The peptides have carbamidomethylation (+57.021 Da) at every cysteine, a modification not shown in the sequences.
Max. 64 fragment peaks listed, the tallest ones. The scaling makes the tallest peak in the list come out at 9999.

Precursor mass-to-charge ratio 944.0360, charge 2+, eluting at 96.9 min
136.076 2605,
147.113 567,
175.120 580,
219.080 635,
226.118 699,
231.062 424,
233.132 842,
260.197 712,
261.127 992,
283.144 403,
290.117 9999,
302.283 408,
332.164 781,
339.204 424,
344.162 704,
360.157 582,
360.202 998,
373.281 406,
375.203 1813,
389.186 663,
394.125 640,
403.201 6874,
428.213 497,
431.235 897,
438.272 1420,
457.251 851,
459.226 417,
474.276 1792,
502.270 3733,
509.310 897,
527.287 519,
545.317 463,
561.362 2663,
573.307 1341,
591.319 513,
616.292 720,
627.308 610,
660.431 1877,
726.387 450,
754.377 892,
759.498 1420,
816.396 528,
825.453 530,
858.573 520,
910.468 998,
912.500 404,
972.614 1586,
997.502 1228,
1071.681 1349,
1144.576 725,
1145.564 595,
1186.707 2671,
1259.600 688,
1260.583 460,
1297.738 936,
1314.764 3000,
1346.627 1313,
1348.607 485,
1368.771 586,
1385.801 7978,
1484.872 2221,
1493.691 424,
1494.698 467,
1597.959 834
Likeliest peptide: AAM[+15.9949]LVAQDVNVVVSTLLK, 99%
Formula: C83H147N21O26S
Monoisotopic mass: 1886.0547 Da
Intensity explained: 72%
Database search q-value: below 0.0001
Species: Ectocarpus siliculosus
Observed mass: 1886.057 Da
Peak identities:
147.11 → y1+
260.20 → y2+
373.28 → y3+
561.36 → y5+
660.43 → y6+
759.50 → y7+
858.57 → y8+
972.61 → y9+
1071.68 → y10+
1186.71 → y11+
1314.76 → y12+
1385.80 → y13+
1484.87 → y14+
1597.96 → y15+
290.12 → b3+
403.20 → b4+
502.27 → b5+
573.31 → b6+
816.40 → b8+
1297.74 → y12-NH3+
1368.77 → y13-NH3+
226.12 → b3-CH4SO+
339.20 → b4-CH4SO+
438.27 → b5-CH4SO+
509.31 → b6-CH4SO+
474.28 → a5+
219.08 → int. AM[+15.9949]
233.13 → int. M[+15.9949]L-CO
261.13 → int. M[+15.9949]L
332.16 → int. AM[+15.9949]L
428.21 → int. DVNV
431.24 → int. AM[+15.9949]LV

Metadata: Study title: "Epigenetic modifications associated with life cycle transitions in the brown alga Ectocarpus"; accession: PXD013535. Origin (species): Ectocarpus siliculosus. Sample details: strain: Ec32; material: histones from isolated nuclei; extract: acid-extracted histones, SDS-PAGE gel band, protease digest. Protease used: trypsin. Which instrument and fragmentation? Q Exactive HF-X and HCD.